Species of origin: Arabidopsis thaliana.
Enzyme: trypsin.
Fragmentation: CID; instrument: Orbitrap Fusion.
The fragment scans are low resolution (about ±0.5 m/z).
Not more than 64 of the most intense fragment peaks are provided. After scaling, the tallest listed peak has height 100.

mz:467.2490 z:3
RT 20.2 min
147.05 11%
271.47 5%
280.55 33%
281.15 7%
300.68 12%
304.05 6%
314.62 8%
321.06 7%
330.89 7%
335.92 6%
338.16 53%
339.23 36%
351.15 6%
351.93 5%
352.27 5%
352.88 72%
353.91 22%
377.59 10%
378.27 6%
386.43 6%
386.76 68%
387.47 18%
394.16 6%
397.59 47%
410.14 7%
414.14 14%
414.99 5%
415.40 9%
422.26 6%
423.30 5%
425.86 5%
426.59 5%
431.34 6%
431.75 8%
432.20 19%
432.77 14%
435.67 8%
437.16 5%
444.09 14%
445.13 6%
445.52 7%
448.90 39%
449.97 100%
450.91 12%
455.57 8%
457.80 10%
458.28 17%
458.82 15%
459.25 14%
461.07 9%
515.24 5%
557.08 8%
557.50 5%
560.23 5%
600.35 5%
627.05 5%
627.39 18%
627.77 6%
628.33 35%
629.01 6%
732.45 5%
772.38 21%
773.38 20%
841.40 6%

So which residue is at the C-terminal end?
Lysine (K)

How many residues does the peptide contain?
Residues: 12.

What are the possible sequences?
GRTEIAPDQREK - 99%

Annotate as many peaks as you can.
y1 at 147.05 | y4²⁺ at 280.55 | b6²⁺ at 314.62 | y5²⁺ at 338.16 | y6²⁺ at 386.76 | y3-H2O or y7-NH3²⁺ at 414.14 | y7²⁺ at 422.26 | y3 at 432.20 | b4 at 444.09 | b4 M+1 at 445.13 | y4 at 560.23 | b11²⁺ at 627.39 | b6 at 628.33 | y6 at 772.38

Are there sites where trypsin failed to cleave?
The sequence shows 2: after R2 and R10.